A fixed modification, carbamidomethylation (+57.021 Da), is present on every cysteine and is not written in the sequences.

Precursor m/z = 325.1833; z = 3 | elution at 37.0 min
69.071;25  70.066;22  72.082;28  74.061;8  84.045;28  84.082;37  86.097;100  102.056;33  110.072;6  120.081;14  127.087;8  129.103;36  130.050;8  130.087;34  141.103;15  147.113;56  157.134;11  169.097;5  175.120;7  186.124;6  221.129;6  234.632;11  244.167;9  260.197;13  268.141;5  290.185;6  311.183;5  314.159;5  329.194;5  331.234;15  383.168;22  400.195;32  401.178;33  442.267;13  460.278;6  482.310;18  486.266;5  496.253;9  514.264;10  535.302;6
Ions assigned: y1 +K (147.11); y1++ (74.06); y2 +L (260.20); y3 +A (331.23); y4 +E (460.28); b3 +ERD (401.18); b4 +I (514.26); y1-H2O (129.10); y1-NH3 (130.09); y4-H2O (442.27); b2-H2O (268.14); b3-H2O (383.17); b4-H2O (496.25); a1 (102.06); a4 (486.27); imm(E-H2O) (84.05); imm(K-NH3) (84.08); imm(L/I) (86.10)
Proposed peptide: ERDIEALK
How sure: high
Mods: none; Formula: C41H72N12O15; Precursor mass error: +4.2 ppm; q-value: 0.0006; Organism: Mus musculus; Observed mass: 972.528 Da; Order not fixed by the main ion series: E1-D3

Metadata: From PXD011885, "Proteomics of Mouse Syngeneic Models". The sample is from Mus musculus. Conditions of this sample: strain: F9; tumor type: teratocarcinoma; extract: membrane-enriched fraction. Peptides were generated by digestion with trypsin. Acquisition details: instrument Q Exactive, fragmentation HCD.